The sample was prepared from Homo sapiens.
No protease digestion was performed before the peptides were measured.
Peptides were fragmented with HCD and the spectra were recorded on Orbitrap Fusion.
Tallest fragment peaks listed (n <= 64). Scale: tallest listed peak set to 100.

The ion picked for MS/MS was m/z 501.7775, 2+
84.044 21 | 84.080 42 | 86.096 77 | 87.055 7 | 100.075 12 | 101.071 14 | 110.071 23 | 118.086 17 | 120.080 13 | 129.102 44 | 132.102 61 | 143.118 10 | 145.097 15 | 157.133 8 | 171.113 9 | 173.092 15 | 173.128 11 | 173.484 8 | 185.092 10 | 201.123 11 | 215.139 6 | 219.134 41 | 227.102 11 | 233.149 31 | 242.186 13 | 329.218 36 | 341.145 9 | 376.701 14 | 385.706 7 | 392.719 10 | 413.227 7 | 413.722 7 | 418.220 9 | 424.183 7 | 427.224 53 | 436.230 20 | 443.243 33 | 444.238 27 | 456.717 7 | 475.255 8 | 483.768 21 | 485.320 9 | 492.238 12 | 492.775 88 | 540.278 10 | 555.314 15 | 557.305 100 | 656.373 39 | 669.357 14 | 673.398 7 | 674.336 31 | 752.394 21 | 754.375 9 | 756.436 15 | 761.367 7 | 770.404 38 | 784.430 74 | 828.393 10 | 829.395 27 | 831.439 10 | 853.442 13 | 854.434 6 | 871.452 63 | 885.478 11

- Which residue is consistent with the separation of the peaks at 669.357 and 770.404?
  Observed 101.047, residue mass 101.048, matched to threonine (T).

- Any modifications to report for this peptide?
  The answer is no.

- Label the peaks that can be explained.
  [(84.044, "E-H2O immonium"), (84.080, "K-NH3 immonium"), (86.096, "L/I immonium"), (87.055, "N immonium"), (132.102, "y1+"), (173.128, "int(LS-CO)"), (185.092, "int(SP)"), (201.123, "int(LS)"), (215.139, "y2-H2O+"), (227.102, "int(PE)"), (233.149, "y2+"), (242.186, "b2+"), (329.218, "b3+"), (341.145, "int(PEN)"), (376.701, "b7-H2O++"), (385.706, "b7++"), (427.224, "b8-H2O++"), (436.230, "b8++"), (492.775, "precursor-H2O++"), (555.314, "b5+"), (669.357, "b6+"), (674.336, "y6+"), (752.394, "b7-H2O+"), (761.367, "y7+"), (770.404, "b7+"), (853.442, "b8-H2O+"), (871.452, "b8+")]

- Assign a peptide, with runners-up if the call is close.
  {"KLSPENTTL": "very strong"}

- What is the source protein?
  DNA excision repair protein ERCC-6-like 2 (ERCC6L2, Q5T890), residues 959 to 967.